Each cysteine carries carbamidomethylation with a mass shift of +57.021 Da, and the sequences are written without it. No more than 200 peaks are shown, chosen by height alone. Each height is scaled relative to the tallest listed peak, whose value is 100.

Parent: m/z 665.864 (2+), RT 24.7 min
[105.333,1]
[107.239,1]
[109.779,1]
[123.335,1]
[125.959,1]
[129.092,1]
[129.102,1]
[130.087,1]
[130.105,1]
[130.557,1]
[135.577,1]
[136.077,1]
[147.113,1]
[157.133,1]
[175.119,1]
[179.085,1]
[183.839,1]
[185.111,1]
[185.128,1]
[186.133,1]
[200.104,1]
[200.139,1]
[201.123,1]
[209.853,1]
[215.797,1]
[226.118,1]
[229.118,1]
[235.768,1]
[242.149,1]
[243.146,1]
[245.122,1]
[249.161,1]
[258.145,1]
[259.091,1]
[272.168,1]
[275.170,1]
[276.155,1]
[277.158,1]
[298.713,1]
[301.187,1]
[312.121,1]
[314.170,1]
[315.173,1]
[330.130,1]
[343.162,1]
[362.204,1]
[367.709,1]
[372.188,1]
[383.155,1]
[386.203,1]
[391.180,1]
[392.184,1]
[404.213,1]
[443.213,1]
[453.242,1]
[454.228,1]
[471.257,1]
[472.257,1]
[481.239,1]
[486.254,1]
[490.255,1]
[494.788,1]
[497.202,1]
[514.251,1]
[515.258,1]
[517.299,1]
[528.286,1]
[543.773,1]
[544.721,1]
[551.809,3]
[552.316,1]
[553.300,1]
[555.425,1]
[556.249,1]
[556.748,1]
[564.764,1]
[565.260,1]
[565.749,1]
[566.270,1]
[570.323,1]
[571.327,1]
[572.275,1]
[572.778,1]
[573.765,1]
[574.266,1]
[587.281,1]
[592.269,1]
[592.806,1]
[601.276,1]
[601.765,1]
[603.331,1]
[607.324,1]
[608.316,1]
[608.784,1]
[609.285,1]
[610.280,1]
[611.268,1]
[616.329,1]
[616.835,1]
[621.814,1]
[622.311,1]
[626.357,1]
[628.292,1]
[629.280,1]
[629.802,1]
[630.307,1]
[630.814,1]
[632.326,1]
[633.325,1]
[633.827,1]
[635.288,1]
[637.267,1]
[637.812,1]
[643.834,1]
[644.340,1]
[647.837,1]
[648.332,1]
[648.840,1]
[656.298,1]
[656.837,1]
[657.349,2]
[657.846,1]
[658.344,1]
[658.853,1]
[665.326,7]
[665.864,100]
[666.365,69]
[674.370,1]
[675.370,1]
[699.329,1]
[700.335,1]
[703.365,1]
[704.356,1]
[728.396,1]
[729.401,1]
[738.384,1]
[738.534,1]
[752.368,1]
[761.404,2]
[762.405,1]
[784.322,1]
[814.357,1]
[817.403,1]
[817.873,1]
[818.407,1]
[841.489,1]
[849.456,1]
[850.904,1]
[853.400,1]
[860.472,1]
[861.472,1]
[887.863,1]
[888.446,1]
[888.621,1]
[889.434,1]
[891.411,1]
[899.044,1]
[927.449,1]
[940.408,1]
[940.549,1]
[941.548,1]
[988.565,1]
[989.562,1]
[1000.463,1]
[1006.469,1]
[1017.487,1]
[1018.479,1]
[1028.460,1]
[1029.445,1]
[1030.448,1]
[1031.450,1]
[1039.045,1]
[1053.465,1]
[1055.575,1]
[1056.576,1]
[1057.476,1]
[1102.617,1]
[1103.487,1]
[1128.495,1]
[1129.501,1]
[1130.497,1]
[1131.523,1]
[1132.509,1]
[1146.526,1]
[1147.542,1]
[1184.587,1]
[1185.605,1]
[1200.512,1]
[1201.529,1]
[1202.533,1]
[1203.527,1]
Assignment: VENKVSAIVDEK
Confidence in the match: confident, 99%
Mods: none
Formula: C57H99N15O21
Monoisotopic mass: 1329.7140 Da
Intensity explained: 85%
Residues the ladder does not order: none
Interpreted peaks: y1-18 (129.102); y1-17 (130.087); y1-18 13C (130.105); y1 (147.113); a2 (201.123); b2 (229.118); internal NK (243.146); y2-18 (258.145); y2 (276.155); y2 13C (277.158); b3 (343.162); internal ENK (372.188); y3 (391.180); y3 13C (392.184); b4-18 (453.242); b4-17 (454.228); b4 (471.257); b4 13C (472.257); y4 (490.255); y9(2+) (494.788); b10(2+) (528.286); y10(2+) (551.809); y10(2+) 13C (552.316); b5-17 (553.300); b5 (570.323); b5 13C (571.327); b11(2+) (592.806); y5 (603.331); y11-18(2+) (607.324); y11(2+) (616.329); y11(2+) 13C (616.835); b6 (657.349); prec(2+) (665.864); prec(2+) 13C (666.365); y6 (674.370); y6 13C (675.370); b7 (728.396); b7 13C (729.401); y7 (761.404); y7 13C (762.405); b8 (841.489); y8 (860.472); y8 13C (861.472); b9 (940.549); b9 13C (941.548); y9 (988.565); y9 13C (989.562); b10 (1055.575); b10 13C (1056.576); y10 (1102.617)
Probable second peptide in the scan: ALEEANADLEQK, 2+, precursor 665.83. Ions: b2 (185.128); y2 (275.170); b3 (314.170); y3 (404.213); b4 (443.213); b5 (514.251); y4 (517.299); b6 (628.292); y5 (632.326); b7 (699.329); y6 (703.365); b8 (814.357); y7 (817.403); y8 (888.446); y9 (1017.487); y10 (1146.526)

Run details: Recorded for this sample: run type: standard. How were the ions fragmented? By HCD. These are synthetic peptides, not a digest.